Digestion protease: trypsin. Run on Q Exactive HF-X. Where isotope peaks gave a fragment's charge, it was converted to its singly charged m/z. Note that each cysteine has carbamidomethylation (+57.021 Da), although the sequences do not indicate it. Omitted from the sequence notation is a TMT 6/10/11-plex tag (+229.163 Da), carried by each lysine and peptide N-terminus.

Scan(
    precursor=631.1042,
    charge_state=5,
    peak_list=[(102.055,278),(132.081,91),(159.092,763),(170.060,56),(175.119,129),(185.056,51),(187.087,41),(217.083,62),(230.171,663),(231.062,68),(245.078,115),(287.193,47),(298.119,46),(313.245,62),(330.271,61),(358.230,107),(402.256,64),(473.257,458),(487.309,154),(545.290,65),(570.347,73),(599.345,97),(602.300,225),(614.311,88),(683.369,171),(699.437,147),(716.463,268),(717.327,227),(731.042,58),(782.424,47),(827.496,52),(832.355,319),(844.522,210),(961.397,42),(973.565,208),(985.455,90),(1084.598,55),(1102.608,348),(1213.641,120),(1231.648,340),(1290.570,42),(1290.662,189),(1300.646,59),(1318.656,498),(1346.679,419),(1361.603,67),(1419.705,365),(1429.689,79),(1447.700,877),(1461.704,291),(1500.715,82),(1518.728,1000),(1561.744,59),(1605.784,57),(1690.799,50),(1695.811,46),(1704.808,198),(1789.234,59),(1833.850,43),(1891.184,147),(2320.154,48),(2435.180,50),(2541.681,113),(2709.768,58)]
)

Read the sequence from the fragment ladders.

Precursor record: m/z 631.1042 | charge 5+ | neutral mass 3150.485 Da.

Reading the y ions from the C-terminus, with water plus a proton (19.018) as the start:
y1 175.119: +156.101 = R
y 716.463: +541.344 = an open gap
y 844.522: +128.059 = Q
y 973.565: +129.043 = E
y 1102.608: +129.043 = E
y 1231.648: +129.040 = E
y 1346.679: +115.031 = D
y 1461.704: +115.025 = D
y 1518.728: +57.024 = G
y 1704.808: +186.080 = W
y 1833.850: +129.042 = E
y 2320.154: +486.304 = a gap that could be E + K(+229.16)
y 2435.180: +115.026 = D
From the final y ion to the full peptide (MH+): 716.31 = an open gap

b ions in order from the N-terminus, measured from a proton (1.007):
b1 287.193: +286.186 = G with the terminal +229.16
b2 358.230: +71.037 = A
b3 473.257: +115.027 = D
b4 602.300: +129.043 = E
b5 717.327: +115.027 = D
b6 832.355: +115.028 = D
b7 961.397: +129.042 = E
b8 1318.656: +357.259 = K(+229.16)
b9 1447.700: +129.044 = E
b11 1690.799: +243.099 = a gap that could be D + Q, or E + N, or G + W

That gives GADEDDEKEWGDDEEEQ[541.344 Da]R; these steps do not settle the rest.

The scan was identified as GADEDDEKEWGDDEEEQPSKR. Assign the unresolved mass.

PSK(+229.16) weighs 541.343, for the gap of 541.344.
The peptide's calculated mass is 3150.483 Da.

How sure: near certain, 99%
Fragment matches: [(102.055, "Imm-E"), (159.092, "Imm-W"), (175.119, "y1"), (217.083, "internal-DE-28"), (230.171, "cleaved tag"), (231.062, "internal-DD"), (245.078, "internal-DE"), (287.193, "b1"), (358.230, "b2"), (473.257, "b3"), (487.309, "internal-EK"), (602.300, "b4"), (699.437, "y4-17"), (716.463, "y4"), (717.327, "b5"), (731.042, "y14^3"), (827.496, "y5-17"), (832.355, "b6"), (844.522, "y5"), (961.397, "b7"), (973.565, "y6"), (1084.598, "y7-18"), (1102.608, "y7"), (1213.641, "y8-18"), (1231.648, "y8"), (1290.662, "a8"), (1300.646, "b8-18"), (1318.656, "b8"), (1346.679, "y9"), (1419.705, "a9"), (1429.689, "b9-18"), (1447.700, "b9"), (1461.704, "y10"), (1500.715, "y11-18"), (1518.728, "y11"), (1690.799, "b11"), (1704.808, "y12"), (1833.850, "y13"), (2320.154, "y15"), (2435.180, "y16")]